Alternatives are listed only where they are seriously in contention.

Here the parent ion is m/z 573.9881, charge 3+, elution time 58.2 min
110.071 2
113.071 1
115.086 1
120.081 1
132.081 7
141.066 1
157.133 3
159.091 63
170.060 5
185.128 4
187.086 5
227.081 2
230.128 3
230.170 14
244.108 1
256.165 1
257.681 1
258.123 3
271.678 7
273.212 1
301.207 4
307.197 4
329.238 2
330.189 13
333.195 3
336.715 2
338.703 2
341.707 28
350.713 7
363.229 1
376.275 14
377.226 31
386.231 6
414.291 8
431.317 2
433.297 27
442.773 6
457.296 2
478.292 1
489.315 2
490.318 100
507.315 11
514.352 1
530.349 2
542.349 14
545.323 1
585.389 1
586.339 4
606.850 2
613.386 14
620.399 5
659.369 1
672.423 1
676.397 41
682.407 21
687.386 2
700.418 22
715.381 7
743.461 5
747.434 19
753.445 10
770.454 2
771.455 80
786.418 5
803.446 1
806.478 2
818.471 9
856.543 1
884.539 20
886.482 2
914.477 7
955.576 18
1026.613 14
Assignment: (tmt)-VQEEAQWLMK(tmt)
Confidence in the match: high, 99%
Mods: a TMT 6/10/11-plex tag on the N-terminus and a TMT 6/10/11-plex tag on K10
Formula: C72[13C]8H128N16[15N]2O21S
Theoretical neutral mass: 1718.9431 Da
Intensity explained: 19%
Bonds covered: 9 of 9
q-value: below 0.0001
Measured neutral mass: 1718.942 Da
Order taken from the database: none
Fragment annotation: 159.091: imm(W); 230.170: cleaved tag; 329.238: b1; 376.275: y1; 457.296: b2; 507.315: y2; 586.339: b3; 620.399: y3; 687.386: a4; 715.381: b4; 786.418: b5; 806.478: y4; 886.482: a6; 914.477: b6

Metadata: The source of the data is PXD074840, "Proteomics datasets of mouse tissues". Taxon: Mus musculus. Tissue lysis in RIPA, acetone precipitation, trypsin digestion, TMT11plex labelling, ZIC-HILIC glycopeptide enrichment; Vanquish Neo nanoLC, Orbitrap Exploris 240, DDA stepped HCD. Conditions of this sample: strain: C57BL/6N; sex: male and female mixed in TMT set. Proteins were digested with trypsin. Acquisition details: instrument Orbitrap Exploris 240, fragmentation HCD.